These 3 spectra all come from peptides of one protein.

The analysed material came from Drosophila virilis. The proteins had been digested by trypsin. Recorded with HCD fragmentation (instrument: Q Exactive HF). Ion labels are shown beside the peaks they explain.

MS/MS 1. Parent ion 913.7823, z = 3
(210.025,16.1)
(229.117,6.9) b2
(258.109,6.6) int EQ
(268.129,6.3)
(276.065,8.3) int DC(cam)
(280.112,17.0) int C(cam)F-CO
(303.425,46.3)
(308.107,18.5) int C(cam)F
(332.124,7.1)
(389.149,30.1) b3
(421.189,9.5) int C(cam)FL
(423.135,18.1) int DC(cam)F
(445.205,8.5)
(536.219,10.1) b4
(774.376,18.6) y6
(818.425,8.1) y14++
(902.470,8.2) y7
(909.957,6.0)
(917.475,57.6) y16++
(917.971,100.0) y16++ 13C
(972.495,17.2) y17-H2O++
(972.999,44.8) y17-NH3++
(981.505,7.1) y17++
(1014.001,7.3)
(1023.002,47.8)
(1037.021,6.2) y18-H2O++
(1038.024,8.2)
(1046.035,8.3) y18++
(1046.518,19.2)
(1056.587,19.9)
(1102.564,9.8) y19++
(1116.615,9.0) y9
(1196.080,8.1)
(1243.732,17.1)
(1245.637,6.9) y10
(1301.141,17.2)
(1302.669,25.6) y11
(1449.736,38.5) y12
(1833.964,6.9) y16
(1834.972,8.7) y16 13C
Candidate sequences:
  IDC(cam)FLEQPTSVFGETLKQQVEDR (prob. 99%)

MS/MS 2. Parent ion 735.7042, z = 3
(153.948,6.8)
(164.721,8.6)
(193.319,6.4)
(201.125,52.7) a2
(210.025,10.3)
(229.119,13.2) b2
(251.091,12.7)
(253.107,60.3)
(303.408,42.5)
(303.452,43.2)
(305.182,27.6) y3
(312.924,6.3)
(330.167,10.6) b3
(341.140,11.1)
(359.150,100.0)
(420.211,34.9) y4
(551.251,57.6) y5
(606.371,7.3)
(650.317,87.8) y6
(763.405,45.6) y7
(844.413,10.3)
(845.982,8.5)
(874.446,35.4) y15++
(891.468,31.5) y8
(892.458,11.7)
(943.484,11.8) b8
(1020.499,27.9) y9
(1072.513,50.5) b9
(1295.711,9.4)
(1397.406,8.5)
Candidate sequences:
  DLTQDKLEELEQIVMDSAK (prob. 99%)

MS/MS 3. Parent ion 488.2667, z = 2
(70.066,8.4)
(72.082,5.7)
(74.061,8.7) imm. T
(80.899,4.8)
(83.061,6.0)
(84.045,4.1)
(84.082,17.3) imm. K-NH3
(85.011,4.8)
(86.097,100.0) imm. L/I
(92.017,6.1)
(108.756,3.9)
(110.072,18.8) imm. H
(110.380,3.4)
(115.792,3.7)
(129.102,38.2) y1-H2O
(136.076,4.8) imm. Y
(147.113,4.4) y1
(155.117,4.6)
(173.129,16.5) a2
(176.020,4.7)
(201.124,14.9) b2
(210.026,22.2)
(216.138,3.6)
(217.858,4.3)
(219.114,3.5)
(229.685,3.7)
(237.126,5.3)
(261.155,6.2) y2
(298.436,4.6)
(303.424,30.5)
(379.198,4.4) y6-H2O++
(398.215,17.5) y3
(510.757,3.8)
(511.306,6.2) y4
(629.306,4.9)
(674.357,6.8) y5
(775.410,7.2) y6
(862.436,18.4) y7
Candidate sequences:
  LSTYLHNK (prob. 99%)

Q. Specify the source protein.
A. Nucleolar protein 56 (Dvir\GJ22835, B4LXU2).

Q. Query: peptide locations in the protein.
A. DLTQDKLEELEQIVMDSAK (223-241), LSTYLHNK (282-289), IDCFLEQPTSVFGETLKQQVEDR (383-405).

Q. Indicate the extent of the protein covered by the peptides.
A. The covered part amounts to 50 of 498 residues (10%).